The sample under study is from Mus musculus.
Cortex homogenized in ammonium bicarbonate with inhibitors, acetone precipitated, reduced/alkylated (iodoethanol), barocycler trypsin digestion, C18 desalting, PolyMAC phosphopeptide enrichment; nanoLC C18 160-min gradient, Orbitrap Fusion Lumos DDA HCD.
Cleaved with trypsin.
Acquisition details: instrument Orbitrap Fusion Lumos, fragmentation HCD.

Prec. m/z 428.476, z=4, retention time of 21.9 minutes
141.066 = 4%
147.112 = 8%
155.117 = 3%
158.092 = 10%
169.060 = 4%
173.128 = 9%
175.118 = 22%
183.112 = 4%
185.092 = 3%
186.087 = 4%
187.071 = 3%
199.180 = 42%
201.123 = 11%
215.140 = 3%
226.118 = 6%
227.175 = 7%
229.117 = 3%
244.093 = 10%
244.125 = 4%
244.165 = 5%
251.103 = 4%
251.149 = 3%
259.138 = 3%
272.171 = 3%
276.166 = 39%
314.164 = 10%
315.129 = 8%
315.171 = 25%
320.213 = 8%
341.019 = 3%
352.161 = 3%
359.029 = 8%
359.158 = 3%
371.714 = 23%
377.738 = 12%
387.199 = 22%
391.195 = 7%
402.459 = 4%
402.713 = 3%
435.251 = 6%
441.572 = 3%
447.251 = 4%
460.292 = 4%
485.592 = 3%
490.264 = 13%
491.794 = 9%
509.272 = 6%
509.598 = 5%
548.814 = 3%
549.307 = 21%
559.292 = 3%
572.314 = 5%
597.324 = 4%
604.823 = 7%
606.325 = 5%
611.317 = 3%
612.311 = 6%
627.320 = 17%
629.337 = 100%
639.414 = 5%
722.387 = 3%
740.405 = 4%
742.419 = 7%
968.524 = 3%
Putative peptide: NAADKDKDLLHVDTR [firm, 99%]
Elemental formula: C71H119N23O26
Monoisotopic mass: 1709.8697 Da
Matched intensity: 29%
Taxon: Mus musculus
Measured neutral mass: 1709.875 Da
Stretches of unproven order: N1-A2, D8-L9
Annotation: 175.12 is y1 | 276.17 is y2 | 391.20 is y3 | 490.26 is y4 | 627.32 is y5 | 314.16 is y5++ | 740.41 is y6 | 968.52 is y8 | 548.81 is y9++ | 606.33 is y10++ | 447.25 is y11+++ | 485.59 is y12+++ | 509.27 is y13+++ | 186.09 is b2 | 611.32 is b11++ | 259.14 is y2-NH3 | 722.39 is y6-H2O | 597.32 is y10-H2O++ | 169.06 is b2-NH3 | 158.09 is a2 | 352.16 is int HVD | 359.16 is int DKD